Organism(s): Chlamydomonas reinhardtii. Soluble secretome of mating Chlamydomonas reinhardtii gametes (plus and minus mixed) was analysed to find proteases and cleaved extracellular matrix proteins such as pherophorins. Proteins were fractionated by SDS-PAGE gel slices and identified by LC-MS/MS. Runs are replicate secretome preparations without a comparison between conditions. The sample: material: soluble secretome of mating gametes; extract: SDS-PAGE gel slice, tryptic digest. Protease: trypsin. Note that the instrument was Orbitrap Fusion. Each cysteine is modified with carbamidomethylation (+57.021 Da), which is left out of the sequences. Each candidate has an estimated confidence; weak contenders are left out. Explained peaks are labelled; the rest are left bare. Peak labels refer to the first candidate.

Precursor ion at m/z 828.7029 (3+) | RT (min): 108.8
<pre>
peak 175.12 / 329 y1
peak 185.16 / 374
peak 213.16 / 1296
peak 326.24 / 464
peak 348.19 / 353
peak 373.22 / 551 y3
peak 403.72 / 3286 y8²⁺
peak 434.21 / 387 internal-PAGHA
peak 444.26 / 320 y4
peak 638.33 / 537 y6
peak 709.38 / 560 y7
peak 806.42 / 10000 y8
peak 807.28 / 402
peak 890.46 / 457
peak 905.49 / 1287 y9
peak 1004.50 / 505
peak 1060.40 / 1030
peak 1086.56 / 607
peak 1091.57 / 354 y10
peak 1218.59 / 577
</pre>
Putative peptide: ADFPAM[Oxidation]NEAWDEWVPAGHAPTR
Posterior probability: 90%
Other candidates: none in contention
Mods: oxidation on M6; Calculated mass: 2483.0964 Da; Share of listed intensity explained: 74%; Backbone bonds with an ion: 8 of 21; Source protein: Uncharacterized protein (CHLRE_06g278086v5, A8J990); Order not fixed by the main ion series: A1-E12, G17-H18, P20-T21